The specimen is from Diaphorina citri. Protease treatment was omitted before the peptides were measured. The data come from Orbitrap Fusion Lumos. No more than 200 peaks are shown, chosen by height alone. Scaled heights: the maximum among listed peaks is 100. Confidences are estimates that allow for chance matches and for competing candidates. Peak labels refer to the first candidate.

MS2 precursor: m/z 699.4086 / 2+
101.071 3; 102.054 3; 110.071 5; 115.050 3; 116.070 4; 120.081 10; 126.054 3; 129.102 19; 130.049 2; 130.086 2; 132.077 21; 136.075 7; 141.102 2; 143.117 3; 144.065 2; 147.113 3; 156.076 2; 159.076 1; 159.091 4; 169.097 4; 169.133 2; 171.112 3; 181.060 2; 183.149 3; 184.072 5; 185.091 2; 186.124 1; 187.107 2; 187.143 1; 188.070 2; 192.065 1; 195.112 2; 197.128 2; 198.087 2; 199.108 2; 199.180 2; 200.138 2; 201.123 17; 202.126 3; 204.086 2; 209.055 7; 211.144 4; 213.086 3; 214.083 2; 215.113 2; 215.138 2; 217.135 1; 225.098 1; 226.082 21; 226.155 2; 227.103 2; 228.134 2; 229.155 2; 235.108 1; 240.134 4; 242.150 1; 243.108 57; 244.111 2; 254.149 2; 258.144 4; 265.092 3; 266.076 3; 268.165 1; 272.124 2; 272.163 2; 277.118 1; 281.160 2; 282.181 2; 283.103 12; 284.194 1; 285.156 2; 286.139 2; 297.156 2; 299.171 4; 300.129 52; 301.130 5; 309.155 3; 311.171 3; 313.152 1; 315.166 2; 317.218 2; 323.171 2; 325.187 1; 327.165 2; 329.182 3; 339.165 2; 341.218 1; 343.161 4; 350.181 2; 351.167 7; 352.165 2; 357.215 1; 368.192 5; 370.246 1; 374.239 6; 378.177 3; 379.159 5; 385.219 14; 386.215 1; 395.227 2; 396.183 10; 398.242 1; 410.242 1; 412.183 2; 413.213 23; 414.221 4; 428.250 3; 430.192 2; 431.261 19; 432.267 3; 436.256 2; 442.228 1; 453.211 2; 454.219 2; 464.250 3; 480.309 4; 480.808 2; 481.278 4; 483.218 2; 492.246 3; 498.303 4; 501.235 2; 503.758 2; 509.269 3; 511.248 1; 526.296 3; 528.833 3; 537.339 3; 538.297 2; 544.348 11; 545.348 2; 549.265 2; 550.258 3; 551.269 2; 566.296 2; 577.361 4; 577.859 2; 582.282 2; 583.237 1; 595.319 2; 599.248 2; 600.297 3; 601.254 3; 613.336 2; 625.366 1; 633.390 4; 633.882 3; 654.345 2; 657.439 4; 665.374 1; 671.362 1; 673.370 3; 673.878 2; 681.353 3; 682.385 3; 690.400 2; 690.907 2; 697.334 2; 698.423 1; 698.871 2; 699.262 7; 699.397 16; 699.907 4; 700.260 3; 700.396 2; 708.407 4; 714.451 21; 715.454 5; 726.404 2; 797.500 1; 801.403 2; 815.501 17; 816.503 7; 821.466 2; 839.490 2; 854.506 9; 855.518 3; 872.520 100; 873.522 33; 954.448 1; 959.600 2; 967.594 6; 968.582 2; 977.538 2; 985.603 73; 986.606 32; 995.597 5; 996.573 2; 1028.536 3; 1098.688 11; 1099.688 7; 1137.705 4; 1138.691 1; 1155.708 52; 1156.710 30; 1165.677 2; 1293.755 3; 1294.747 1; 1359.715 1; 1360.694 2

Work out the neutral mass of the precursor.
1396.803 Da, obtained as 2 × (m/z − 1.00728).

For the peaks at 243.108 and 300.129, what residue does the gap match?
Observed difference: 57.021. Matching residue: glycine (G). Residue mass: 57.021.

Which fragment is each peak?
872.52 y10, 985.60 y11, 243.11 b2, 300.13 b3, 1155.71 y13, 873.52 y10 M+1, 986.61 y11 M+1, 1156.71 y13 M+1, 413.21 b4, 714.45 y8, 226.08 b2-17, 129.10 y1-18, 431.26 y5, 815.50 y9, 385.22 a4, 283.10 b3-17, 1098.69 y12, 544.35 y6, 396.18 b4-17, 854.51 y10-18, 816.50 y9 M+1, 1099.69 y12 M+1, 967.59 y11-18, 374.24 y4, 715.45 y8 M+1, 301.13 b3 M+1, 1137.71 y13-18, 414.22 b4 M+1, 299.17 QGL internal, 498.30 a5, 171.11 GL internal, 526.30 b5, 509.27 b5-17, 432.27 y5 M+1, 101.07 immonium Q, 147.11 y1, 329.18 LGTG internal, 428.25 y10-17^2, 115.05 GG internal, 143.12 GL-28 internal, 317.22 y3, 254.15 LGT-18 internal, 244.11 b2 M+1, 690.40 p-18^2, 228.13 LGG internal, 215.11 a2, 968.58 y11-17, 272.16 LGT internal, 285.16 LGGG internal, 545.35 y6 M+1, 130.09 y1-17, 566.30 b6-17, 690.91 p-18^2 M+1, 225.10 b2-18, 159.08 GT internal, 1138.69 y13-17, 357.22 y4-17, 341.22 GLLG internal

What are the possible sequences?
{"NQGLLGTGLLGGGLK": "99%"}